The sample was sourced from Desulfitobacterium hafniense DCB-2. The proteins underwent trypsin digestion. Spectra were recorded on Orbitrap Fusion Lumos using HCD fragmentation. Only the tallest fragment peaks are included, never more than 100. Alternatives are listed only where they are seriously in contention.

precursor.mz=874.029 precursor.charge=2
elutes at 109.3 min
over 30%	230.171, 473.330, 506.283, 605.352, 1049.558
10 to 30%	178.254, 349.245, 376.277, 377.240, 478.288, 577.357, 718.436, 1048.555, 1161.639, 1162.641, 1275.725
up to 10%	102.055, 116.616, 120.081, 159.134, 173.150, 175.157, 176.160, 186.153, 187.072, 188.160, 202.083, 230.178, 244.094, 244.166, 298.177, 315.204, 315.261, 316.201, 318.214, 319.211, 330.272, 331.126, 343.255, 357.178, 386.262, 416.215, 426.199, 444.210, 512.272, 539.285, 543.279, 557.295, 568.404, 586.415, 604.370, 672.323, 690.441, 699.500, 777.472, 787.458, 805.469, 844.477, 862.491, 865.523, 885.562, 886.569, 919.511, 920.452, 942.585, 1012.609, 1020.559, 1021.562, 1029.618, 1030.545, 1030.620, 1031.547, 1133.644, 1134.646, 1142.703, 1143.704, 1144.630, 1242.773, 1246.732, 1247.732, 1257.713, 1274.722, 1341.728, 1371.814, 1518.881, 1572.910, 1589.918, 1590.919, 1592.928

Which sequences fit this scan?
(tmt)-FEVLSGGELLPK(tmt)
Est. probability: 0.99

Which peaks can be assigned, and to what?
Imm-E at 102.055 | Imm-F at 120.081 | internal GE at 187.072 | internal SGG at 202.083 | cleaved tag at 230.171 | internal GGE at 244.094 | internal SGGE at 331.126 | a1 at 349.245 | internal GGEL at 357.178 | y1 at 376.277 | b1 at 377.240 | y2 at 473.330 | a2 at 478.288 | b2 at 506.283 | y3-H2O at 568.404 | a3 at 577.357 | y3 at 586.415 | b3 at 605.352 | a4 at 690.441 | y4 at 699.500 | b4 at 718.436 | a5 at 777.472 | b5-H2O at 787.458 | b5 at 805.469 | b6-H2O at 844.477 | b6 at 862.491 | y6 at 885.562 | y6 M+1 at 886.569 | b7 at 919.511 | y7 at 942.585 | a8 at 1020.559 | a8 M+1 at 1021.562 | y8 at 1029.618 | b8-H2O at 1030.545 | y8 M+1 at 1030.620 | b8-H2O M+1 at 1031.547 | b8 at 1048.555 | a9 at 1133.644 | y9 at 1142.703 | b9 at 1161.639 | a10 at 1246.732 | b10 at 1274.722

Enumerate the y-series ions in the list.
y1, y2, y3, y4, y6, y7, y8 and y9.

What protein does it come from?
FHA domain containing protein (Dhaf_3848, B8FS76), residues 47 to 58.